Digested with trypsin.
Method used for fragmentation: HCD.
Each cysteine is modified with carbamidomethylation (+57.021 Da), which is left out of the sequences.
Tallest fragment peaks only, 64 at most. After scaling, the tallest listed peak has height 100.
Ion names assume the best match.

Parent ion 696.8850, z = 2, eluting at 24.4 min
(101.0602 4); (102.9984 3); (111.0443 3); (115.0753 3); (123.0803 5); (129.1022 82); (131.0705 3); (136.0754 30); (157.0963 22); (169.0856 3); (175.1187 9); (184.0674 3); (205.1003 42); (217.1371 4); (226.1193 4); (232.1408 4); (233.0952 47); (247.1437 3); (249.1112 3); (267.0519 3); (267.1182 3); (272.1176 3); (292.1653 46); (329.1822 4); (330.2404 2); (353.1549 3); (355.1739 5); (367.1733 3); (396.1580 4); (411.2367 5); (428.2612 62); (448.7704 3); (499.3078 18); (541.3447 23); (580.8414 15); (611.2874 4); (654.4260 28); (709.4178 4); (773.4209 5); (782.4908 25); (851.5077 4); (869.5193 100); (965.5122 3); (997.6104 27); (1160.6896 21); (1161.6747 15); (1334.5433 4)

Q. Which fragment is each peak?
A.
- internal VG-CO, 129.1022
- imm. Y, 136.0754
- internal VG, 157.0963
- y1, 175.1187
- a2, 205.1003
- y2, 232.1408
- b2, 233.0952
- internal YK, 292.1653
- internal SQL, 329.1822
- b3, 396.1580
- y4-NH3, 411.2367
- y4, 428.2612
- y9²⁺, 499.3078
- y5, 541.3447
- y10²⁺, 580.8414
- b5, 611.2874
- y6, 654.4260
- y7, 782.4908
- y8-H2O, 851.5077
- y8, 869.5193
- b8, 965.5122
- y9, 997.6104

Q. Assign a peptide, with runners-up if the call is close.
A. TMYKSQLLPVGR (high)

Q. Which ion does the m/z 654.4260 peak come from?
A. m/z 654.4260 is labelled y6, which refers to the last 6 residues (LLPVGR), charge 1+.